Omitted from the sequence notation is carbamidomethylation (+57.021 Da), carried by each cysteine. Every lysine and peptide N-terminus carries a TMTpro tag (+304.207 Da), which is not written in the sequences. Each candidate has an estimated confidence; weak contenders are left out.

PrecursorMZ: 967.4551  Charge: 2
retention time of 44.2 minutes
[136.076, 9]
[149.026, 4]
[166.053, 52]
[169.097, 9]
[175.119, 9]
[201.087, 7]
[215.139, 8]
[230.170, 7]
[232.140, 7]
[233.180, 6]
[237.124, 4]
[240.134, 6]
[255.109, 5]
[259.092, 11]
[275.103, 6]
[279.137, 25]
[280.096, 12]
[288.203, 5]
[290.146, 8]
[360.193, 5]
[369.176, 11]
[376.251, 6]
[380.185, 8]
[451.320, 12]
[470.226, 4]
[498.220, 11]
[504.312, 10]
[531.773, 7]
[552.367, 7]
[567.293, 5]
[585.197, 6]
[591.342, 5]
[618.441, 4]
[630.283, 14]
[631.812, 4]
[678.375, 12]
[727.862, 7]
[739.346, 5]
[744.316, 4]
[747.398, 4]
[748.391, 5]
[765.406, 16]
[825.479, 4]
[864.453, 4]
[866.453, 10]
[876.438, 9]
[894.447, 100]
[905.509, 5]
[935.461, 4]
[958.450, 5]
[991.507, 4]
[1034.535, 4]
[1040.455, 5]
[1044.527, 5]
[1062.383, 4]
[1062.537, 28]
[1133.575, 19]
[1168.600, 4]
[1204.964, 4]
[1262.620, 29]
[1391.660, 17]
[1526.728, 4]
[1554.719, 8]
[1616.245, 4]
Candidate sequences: {"AQSSSEPAAEEYTLM[Oxidation]": "99%"}
Calculated monoisotopic mass: 1932.8947 Da | Precursor error: +0.5 ppm | Share of listed intensity explained: 70% | Bonds covered: 14 of 14 | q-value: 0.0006 | Organism: Mus musculus | Neutral mass: 1932.896 Da | Order not shown by the fragments: none
Assigned peaks:
136.076  immonium Y
166.053  y1
169.097  internal-PA
201.087  internal-AE
215.139  y2-CH4SO
240.134  internal-PAA
259.092  internal-EE
279.137  y2
369.176  internal-EPAA
376.251  b1
380.185  y3
498.220  internal-PAAEE
504.312  b2
591.342  b3
678.375  b4
747.398  b5-H2O
765.406  b5
866.453  a6
876.438  b6-H2O
894.447  b6
935.461  precursor-CH4SO 2+
958.450  precursor-H2O 2+
991.507  b7
1040.455  y9
1044.527  b8-H2O
1062.537  b8
1133.575  b9
1262.620  b10
1391.660  b11
1526.728  a12
1554.719  b12

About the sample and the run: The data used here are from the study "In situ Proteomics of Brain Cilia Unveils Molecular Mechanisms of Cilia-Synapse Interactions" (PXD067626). Material from Mus musculus was analysed. Recorded for this sample: extract: streptavidin-enriched biotinylated proteins; fraction: fraction 1. Protein digestion was performed with trypsin. How were the ions fragmented? By HCD.